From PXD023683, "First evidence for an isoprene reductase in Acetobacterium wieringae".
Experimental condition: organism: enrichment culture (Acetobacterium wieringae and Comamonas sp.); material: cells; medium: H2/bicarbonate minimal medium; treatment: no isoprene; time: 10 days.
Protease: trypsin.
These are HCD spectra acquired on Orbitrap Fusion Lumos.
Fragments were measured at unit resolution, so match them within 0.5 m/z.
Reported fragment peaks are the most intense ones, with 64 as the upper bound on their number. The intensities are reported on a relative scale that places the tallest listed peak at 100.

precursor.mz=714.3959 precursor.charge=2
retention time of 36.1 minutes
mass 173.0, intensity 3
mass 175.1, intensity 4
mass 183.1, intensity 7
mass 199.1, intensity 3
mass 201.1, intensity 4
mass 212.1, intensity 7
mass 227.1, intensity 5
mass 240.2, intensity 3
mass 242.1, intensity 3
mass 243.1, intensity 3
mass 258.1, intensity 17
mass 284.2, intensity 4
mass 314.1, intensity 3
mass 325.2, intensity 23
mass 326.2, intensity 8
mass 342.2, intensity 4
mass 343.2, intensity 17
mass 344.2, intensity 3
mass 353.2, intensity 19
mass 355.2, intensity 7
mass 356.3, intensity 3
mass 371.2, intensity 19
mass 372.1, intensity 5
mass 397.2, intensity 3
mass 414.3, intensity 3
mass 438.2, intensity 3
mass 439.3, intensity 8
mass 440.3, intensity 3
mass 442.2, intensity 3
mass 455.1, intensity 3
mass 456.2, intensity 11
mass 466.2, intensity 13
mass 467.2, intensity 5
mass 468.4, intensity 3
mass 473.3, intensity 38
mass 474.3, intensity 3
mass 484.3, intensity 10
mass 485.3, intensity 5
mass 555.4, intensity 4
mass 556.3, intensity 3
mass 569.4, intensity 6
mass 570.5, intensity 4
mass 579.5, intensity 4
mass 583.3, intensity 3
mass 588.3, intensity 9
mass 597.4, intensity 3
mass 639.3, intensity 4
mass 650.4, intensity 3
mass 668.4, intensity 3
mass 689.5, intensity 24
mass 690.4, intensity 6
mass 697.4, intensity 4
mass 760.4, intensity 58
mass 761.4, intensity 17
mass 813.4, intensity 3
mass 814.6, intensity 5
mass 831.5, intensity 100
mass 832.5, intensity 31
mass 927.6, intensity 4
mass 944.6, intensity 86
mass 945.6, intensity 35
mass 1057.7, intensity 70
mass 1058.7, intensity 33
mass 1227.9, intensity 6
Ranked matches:
- EAGILLAATDGQLR: high
Modified residues: none; Matched intensity: 82%; Cleavages seen: 10 of 13; Precursor neutral mass: 1426.777 Da; Residues whose order the peaks leave open: E1-A2, G11-L13
Matched peaks: y1 175.1, b2-H2O 183.1, b2 201.1, b3-H2O 240.2, b3 258.1, a4 343.2, b4-H2O 353.2, b4 371.2, b4 iso1 372.1, a5 or y4-NH3 456.2, b5-H2O 466.2, b5-H2O iso1 467.2, y4 473.3, y4 iso1 474.3, b5 484.3, b5 iso1 485.3, a6 569.4, b6-H2O 579.5, y5 588.3, b6 597.4, b7-H2O 650.4, b7 668.4, y6 689.5, y6 iso1 690.4, y7 760.4, y7 iso1 761.4, y8 831.5, y8 iso1 832.5, y9 944.6, y9 iso1 945.6, y10 1057.7, y10 iso1 1058.7, y12 1227.9